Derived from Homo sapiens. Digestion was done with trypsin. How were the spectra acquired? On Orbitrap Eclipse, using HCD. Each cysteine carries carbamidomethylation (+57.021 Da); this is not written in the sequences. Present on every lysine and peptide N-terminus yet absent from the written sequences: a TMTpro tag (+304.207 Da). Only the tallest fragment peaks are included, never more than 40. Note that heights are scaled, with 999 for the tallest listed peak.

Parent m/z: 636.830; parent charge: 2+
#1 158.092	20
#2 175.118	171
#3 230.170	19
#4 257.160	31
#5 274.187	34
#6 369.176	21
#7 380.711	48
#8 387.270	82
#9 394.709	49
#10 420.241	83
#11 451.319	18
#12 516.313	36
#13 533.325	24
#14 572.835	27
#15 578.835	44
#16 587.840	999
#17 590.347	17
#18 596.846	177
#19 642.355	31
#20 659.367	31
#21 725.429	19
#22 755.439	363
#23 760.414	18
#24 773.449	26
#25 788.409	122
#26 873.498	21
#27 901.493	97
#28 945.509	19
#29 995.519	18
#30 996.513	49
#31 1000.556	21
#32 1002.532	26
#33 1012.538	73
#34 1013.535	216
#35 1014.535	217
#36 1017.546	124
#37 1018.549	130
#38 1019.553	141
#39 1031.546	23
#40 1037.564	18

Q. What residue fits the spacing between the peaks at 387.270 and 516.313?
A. Subtraction gives 129.043, which matches the residue mass of glutamate (E) (129.043).

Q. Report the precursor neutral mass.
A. First m/z − 1.00728, then × 2: 1271.645 Da.

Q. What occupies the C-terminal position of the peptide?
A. Arginine, R.

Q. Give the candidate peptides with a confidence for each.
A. DLGS(+79.97)ELVR 0.99

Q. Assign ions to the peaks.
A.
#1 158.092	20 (y(1)-NH3+)
#2 175.118	171 (y(1)+)
#3 230.170	19 (?)
#4 257.160	31 (y(2)-NH3+)
#5 274.187	34 (y(2)+)
#6 369.176	21 (?)
#7 380.711	48 (?)
#8 387.270	82 (y(3)+)
#9 394.709	49 (?)
#10 420.241	83 (b(1)+)
#11 451.319	18 (?)
#12 516.313	36 (y(4)+)
#13 533.325	24 (b(2)+)
#14 572.835	27 (?)
#15 578.835	44 (?)
#16 587.840	999 (precursor-H3PO4++)
#17 590.347	17 (b(3)+)
#18 596.846	177 (?)
#19 642.355	31 (y(6)-H3PO4+)
#20 659.367	31 (b(4)-H3PO4+)
#21 725.429	19 (?)
#22 755.439	363 (y(7)-H3PO4+)
#23 760.414	18 (?)
#24 773.449	26 (?)
#25 788.409	122 (b(5)-H3PO4+)
#26 873.498	21 (?)
#27 901.493	97 (b(6)-H3PO4+)
#28 945.509	19 (?)
#29 995.519	18 (?)
#30 996.513	49 (?)
#31 1000.556	21 (b(7)-H3PO4+)
#32 1002.532	26 (?)
#33 1012.538	73 (?)
#34 1013.535	216 (?)
#35 1014.535	217 (?)
#36 1017.546	124 (?)
#37 1018.549	130 (?)
#38 1019.553	141 (?)
#39 1031.546	23 (?)
#40 1037.564	18 (?)

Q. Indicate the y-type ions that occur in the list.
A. y1, y2, y3 and y4.